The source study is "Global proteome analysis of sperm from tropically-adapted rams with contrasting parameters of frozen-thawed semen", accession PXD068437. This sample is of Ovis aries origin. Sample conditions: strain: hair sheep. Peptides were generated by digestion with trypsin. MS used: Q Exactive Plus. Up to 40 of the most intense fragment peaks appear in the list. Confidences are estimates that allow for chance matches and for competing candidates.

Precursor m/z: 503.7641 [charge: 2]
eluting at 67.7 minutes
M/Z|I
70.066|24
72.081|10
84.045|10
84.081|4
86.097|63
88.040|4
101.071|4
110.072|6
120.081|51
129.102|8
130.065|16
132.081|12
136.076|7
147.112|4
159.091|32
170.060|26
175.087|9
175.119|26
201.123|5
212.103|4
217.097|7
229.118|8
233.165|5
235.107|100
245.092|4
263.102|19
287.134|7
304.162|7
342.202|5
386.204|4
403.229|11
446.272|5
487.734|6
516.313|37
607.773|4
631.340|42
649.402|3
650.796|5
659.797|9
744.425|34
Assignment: DFLDLVER - high
Modifications: none; Precursor error: +0.5 ppm; Cleavages seen: 6 of 7; Precursor neutral mass: 1005.514 Da; Order not fixed by the main ion series: D1-F2
Identified fragments: 235.11: a2; 86.10: immonium L/I; 120.08: immonium F; 631.34: y5; 516.31: y4; 744.43: y6; 175.12: y1; 263.10: b2; 403.23: y3; 84.05: immonium E-H2O; 72.08: immonium V; 229.12: internal LD; 287.13: y2-NH3; 304.16: y2; 342.20: internal LDL; 201.12: internal LD-CO; 245.09: b2-H2O; 88.04: a1; 386.20: y3-NH3